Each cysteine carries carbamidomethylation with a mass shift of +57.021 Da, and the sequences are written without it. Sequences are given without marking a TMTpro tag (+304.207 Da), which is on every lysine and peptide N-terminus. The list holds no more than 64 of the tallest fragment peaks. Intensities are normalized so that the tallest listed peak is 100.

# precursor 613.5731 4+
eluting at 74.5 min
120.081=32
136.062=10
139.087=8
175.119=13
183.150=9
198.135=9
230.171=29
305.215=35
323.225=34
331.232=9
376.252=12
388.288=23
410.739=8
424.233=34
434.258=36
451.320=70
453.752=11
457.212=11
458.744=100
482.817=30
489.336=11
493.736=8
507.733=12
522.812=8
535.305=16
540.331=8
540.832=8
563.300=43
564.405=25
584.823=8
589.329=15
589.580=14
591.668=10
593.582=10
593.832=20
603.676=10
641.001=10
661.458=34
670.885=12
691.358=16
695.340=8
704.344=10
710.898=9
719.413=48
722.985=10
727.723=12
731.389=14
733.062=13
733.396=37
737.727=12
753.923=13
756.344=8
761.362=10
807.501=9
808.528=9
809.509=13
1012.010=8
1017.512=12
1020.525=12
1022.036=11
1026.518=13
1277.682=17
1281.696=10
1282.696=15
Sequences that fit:
1. EEQRS[Phospho]PFNDRFPLK (confidence 99%)
PTMs: phosphorylation on S5
Precursor mass error: +1.2 ppm
Matched intensity: 53%
From protein: Pre-mRNA cleavage complex 2 protein Pcf11 (Pcf11, G3X9Z4)
Location: 701-714
Precursor neutral mass: 2450.263 Da
Peak assignments: [(458.744, "b5-H3PO4²⁺"), (451.320, "y1"), (719.413, "y9²⁺"), (563.300, "b2"), (434.258, "b1"), (305.215, "tag ion"), (661.458, "y3"), (424.233, "b4²⁺"), (120.081, "immonium F"), (482.817, "y5²⁺"), (564.405, "y2"), (535.305, "a2"), (691.358, "b3"), (753.923, "y10-H3PO4²⁺"), (670.885, "y8²⁺"), (507.733, "b5²⁺"), (331.232, "y3²⁺"), (710.898, "y9-NH3²⁺"), (808.528, "y4"), (540.832, "y6²⁺ M+1"), (695.340, "b9-H3PO4²⁺"), (540.331, "y6²⁺")]

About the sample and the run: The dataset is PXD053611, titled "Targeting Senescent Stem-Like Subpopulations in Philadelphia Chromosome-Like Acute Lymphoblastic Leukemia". The material is from Mus musculus. The study looks for mechanisms of therapeutic escape in CRLF2-rearranged Ph-like acute lymphoblastic leukemia patient-derived xenografts treated in vivo with the JAK inhibitor ruxolitinib. Leukemia cells harvested at five treatment timepoints from two xenograft models were combined in one TMT16 phosphoproteomics pool. The pool was fractionated, and each run is one fraction. The peptides result from digestion with trypsin. The fragmentation method was HCD, and the measurements were made on Q Exactive HF.